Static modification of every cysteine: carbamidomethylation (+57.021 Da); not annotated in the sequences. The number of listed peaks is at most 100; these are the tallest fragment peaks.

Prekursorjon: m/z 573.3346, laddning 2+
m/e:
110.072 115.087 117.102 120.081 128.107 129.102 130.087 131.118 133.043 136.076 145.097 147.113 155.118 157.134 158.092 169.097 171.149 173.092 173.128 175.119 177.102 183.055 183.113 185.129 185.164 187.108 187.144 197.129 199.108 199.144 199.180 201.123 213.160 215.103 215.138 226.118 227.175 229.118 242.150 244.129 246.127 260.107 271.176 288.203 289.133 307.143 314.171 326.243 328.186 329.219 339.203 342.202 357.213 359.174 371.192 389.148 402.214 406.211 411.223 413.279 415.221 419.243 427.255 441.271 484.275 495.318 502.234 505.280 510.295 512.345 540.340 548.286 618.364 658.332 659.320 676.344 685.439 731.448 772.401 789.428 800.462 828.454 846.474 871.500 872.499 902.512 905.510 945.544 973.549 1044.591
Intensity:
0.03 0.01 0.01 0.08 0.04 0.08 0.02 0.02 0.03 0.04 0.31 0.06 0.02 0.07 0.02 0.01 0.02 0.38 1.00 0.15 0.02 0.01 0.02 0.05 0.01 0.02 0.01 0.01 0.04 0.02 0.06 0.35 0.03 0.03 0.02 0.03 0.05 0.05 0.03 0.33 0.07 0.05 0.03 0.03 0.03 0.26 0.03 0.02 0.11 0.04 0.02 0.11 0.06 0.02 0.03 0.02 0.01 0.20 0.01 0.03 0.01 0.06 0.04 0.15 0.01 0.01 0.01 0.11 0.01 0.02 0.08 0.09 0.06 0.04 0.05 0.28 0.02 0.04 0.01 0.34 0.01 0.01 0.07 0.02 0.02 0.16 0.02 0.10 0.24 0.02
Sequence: TVVDLLVVCK
ID confidence: 0.99
Calculated monoisotopic mass: 1144.6526 Da
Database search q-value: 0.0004
Fragment matches: y1 (147.113); y2 (307.143); y3 (406.211); y4 (505.280); y5 (618.364); y6 (731.448); y7 (846.474); y8 (945.544); b2 (201.123); b4 (415.221); y1-H2O (129.102); y1-NH3 (130.087); y2-H2O (289.133); b2-H2O (183.113); b5-H2O (510.295); a2 (173.128); internal VVD (314.171); internal LLV (326.243); internal VDL (328.186); internal DLL (342.202); internal VVC (359.174); internal VVDL (427.255); internal VDLL (441.271); imm. C(cam) (133.043)

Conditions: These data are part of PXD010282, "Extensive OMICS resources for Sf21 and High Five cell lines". The study covers Spodoptera frugiperda and Trichoplusia ni. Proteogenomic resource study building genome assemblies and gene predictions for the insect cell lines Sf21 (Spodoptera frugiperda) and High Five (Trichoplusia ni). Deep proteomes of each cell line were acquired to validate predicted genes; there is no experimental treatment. Sample details: strain: Sf21; material: cells; extract: tryptic peptides, high pH reversed-phase prefractionated; method: MaxQuant Andromeda peak list, HCD FTMS. Peptides were produced with trypsin as the protease. Fragments with a clear isotope pattern were recalculated as singly charged ions.